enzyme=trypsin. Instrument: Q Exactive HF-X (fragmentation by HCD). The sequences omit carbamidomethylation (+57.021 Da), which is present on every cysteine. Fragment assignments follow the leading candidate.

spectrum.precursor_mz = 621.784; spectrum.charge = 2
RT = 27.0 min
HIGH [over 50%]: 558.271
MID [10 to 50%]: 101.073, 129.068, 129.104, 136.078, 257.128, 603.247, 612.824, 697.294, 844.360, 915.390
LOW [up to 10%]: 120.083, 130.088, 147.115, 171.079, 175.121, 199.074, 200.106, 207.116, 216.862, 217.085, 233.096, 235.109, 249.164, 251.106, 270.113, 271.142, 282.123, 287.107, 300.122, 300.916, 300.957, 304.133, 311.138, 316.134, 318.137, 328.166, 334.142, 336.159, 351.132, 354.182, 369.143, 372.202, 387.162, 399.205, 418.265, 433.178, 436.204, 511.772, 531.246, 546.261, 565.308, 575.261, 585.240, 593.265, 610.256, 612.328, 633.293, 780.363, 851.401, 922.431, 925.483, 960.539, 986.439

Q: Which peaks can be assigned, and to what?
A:
y1+ +K	147.115
y5+	610.256
y6+ +S	697.294
y7+ +F	844.360
y8+ +A	915.390
y9+ +A	986.439
y11++ +AQ	593.265
b2+ +GA	129.068
b3+ +Q	257.128
b4+ +A	328.166
b5+ +A	399.205
b7+ +FS	633.293
y1-H2O+	129.104
y1-NH3+	130.088
y5-CH4SO+	546.261
y7-CH4SO+	780.363
y8-CH4SO+	851.401
b4-NH3+	311.138
a2+	101.073
internal-AQA	271.142
immonium F	120.083

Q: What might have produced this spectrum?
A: GAQAAFSSM(+15.99)NDK
Probability: 99%

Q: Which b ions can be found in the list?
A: b2, b3, b4, b5 and b7.

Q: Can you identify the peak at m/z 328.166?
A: The peak at m/z 328.166 is assigned to b4+, which represents the first 4 residues (GAQA), charge 1+.

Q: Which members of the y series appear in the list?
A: y1, y5, y6, y7, y8, y9 and y11.

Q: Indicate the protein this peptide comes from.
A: ABC transporter transmembrane domain-containing protein (RAK27_05750, A0AAW9K1C0, Carnobacterium maltaromaticum), residues 188 to 199.